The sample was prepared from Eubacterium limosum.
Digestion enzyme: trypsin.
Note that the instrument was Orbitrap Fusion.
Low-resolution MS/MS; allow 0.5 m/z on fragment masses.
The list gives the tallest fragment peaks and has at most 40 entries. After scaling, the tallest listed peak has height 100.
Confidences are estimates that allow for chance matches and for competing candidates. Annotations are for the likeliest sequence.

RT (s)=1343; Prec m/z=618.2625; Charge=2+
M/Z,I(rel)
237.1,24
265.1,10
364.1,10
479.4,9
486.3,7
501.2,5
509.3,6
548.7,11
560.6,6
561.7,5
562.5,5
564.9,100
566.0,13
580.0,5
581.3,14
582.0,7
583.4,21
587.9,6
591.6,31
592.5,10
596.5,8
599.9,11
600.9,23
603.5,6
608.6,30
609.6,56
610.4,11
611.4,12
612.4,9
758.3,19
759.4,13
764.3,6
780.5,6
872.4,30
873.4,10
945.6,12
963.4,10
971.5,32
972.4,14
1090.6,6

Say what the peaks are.
a2 at 237.1 | b2 at 265.1 | y3 or b3 at 364.1 | y8(2+) at 486.3 | prec-18(2+) at 609.6 | y5 at 611.4 | y6 at 758.3 | y7 at 872.4 | y7 13C at 873.4 | y8 at 971.5 | y8 13C at 972.4

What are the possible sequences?
1) TYVNFC(+57.02)SGC(+57.02)K - very high, 99%

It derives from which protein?
Leucine--tRNA ligase (leuS, A0ABT5UUW2), residues 154 to 163.

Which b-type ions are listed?
b2.